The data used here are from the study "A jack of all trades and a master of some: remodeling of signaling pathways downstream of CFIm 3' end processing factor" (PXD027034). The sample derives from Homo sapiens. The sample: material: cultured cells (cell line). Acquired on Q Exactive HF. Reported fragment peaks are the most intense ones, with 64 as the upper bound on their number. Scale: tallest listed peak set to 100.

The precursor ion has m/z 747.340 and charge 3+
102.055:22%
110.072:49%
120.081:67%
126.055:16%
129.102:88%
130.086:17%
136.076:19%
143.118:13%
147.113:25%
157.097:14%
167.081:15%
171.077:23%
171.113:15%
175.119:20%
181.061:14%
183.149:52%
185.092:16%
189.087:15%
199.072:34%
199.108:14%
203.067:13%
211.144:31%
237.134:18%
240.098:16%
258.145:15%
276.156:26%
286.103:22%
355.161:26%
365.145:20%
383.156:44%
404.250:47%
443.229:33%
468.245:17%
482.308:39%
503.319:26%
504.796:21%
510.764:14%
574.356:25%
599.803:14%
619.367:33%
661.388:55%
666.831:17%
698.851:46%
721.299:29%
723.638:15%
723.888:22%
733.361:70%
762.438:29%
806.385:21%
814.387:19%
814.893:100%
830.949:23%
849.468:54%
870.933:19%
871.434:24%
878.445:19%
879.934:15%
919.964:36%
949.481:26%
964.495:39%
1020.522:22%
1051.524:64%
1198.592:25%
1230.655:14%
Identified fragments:
  814.89 y15-H3PO4++
  129.10 y1-H2O+
  733.36 y14-H3PO4++
  120.08 Imm-F
  1051.52 y10+
  661.39 y6+
  849.47 y8+
  183.15 internal-PL-CO
  404.25 y3+
  698.85 y13++
  383.16 b4-H2O+
  964.50 y9+
  919.96 y17-H3PO4++
  199.07 b2-H2O+
  211.14 internal-PL
  762.44 y7+
  276.16 y2+
  503.32 y4+
  147.11 y1+
  574.36 y5+
  1198.59 y11+
  871.43 y16-H3PO4++
  286.10 b3-H2O+
  102.06 a1+
  136.08 Imm-Y
  130.09 y1-NH3+
  185.09 internal-SP
  171.11 internal-AV
  167.08 internal-SP-H2O
  258.15 y2-H2O+
  189.09 a2+
  157.10 internal-SP-CO
  199.11 internal-PT
  599.80 y11++
  143.12 internal-AV-CO
  203.07 internal-SD
Sequences that fit:
1. ESSPLYS[Phospho]PTFSDSTSAVKEK, 0.99
Mods: phosphorylation on S7
Formula: C94H147N22O39P
Bonds covered: 12 of 19
Protein: Microtubule-associated protein 1B (MAP1B, P46821)
Position in protein: 1791-1810
Taxon: Homo sapiens
Neutral mass: 2238.998 Da
Stretches of unproven order: E1-S7, P8-T9